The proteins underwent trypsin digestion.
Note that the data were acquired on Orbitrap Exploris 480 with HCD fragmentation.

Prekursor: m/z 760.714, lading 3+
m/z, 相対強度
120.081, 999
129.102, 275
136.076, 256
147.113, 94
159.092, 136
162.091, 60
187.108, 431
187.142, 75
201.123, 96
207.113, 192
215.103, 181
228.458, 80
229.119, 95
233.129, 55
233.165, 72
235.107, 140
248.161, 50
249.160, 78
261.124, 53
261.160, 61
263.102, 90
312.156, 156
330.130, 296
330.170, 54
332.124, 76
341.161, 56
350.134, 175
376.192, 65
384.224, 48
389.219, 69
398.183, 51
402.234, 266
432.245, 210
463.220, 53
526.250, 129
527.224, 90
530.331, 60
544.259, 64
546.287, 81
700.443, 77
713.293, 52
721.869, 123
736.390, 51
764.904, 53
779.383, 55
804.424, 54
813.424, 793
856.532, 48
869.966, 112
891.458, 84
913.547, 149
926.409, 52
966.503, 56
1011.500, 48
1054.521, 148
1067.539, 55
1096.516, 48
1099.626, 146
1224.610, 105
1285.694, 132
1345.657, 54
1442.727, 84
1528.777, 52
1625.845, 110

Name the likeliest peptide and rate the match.
FSDFLLDPYKYMTLNPSTK [99%]

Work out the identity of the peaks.
- 120.081: imm. F
- 129.102: y1-H2O
- 136.076: imm. Y
- 147.113: y1
- 159.092: y3-H2O²⁺
- 207.113: a2
- 235.107: b2
- 248.161: y2
- 332.124: b3-H2O
- 350.134: b3
- 389.219: internal PYK
- 432.245: y4
- 463.220: internal SDFL
- 546.287: y5
- 721.869: y12²⁺
- 779.383: y13²⁺
- 891.458: y8
- 1054.521: y9
- 1442.727: y12
Likely co-fragmented peptide: DVDLTLPGWGEWGGVGLKPSAK (3+, m/z 761.40): b2 215.103, b3 330.130, y4 402.234, y5 530.331, b5 544.259, y10 913.547, y11 1099.626, y13 1285.694, y16 1625.845